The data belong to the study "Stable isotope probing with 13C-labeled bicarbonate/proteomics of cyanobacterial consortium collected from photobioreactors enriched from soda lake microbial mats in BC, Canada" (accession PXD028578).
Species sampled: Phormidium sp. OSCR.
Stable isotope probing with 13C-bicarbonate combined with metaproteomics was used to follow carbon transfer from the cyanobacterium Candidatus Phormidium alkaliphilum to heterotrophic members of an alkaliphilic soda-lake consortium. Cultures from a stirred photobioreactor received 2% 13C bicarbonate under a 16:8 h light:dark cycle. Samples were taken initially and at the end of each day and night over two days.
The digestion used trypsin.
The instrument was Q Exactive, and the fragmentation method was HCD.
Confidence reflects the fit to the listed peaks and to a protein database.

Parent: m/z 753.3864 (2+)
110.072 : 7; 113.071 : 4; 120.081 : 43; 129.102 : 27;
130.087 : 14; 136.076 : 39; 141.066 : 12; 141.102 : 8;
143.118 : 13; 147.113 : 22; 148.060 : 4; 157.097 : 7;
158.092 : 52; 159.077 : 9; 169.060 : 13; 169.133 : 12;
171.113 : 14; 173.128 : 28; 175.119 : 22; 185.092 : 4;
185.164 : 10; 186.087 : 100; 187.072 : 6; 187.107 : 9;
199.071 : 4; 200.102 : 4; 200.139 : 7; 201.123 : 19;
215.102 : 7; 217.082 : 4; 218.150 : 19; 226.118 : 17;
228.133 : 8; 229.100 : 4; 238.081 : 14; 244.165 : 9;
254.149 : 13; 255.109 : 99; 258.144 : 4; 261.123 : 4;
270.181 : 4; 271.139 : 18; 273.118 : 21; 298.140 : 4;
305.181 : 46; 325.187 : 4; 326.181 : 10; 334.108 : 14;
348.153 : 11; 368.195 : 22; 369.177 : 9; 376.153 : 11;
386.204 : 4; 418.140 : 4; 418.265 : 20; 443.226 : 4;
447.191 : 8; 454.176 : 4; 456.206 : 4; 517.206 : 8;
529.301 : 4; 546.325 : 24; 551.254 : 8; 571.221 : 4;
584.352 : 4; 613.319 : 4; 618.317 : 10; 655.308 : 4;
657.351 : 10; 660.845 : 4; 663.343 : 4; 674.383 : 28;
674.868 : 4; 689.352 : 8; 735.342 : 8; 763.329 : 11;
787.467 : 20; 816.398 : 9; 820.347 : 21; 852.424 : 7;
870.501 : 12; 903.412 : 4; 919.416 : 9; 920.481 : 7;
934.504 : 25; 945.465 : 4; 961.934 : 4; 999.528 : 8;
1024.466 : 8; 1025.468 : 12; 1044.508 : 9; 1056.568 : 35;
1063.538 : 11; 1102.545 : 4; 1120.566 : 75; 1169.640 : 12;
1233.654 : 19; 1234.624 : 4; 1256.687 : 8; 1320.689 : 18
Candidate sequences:
#1 NASLGEM[Oxidation]IQQLSAK: 99%
Calculated mass: 1504.7555 Da
Precursor error: +1.8 ppm
Bonds covered: 12 of 13
Precursor neutral mass: 1504.758 Da
Stretches of unproven order: N1-A2
Peak identities: y1 = 147.11, y2 = 218.15, y3 = 305.18, y4 = 418.27, y5 = 546.33, y6 = 674.38, y7 = 787.47, y8 = 934.50, y9 = 1063.54, y10 = 1120.57, y11 = 1233.65, y12 = 1320.69, y12(2+) = 660.85, b2 = 186.09, b3 = 273.12, b4 = 386.20, b5 = 443.23, y1-H2O = 129.10, y1-NH3 = 130.09, y2-H2O = 200.14, y2-NH3 = 201.12, y5-NH3 = 529.30, y6-NH3 = 657.35, y8-CH4SO = 870.50, y10-CH4SO = 1056.57, y10-H2O = 1102.55, y12-CH4SO = 1256.69, b2-NH3 = 169.06, b3-H2O = 255.11, b4-H2O = 368.20, b4-NH3 = 369.18, b7-CH4SO = 655.31, a2 = 158.09, internal AS-H2O = 141.07, internal LG-CO = 143.12, internal AS = 159.08, internal LG = 171.11, internal GE = 187.07, internal SLG = 258.14, internal GEM[Oxidation] = 334.11, internal LGEM[Oxidation] = 447.19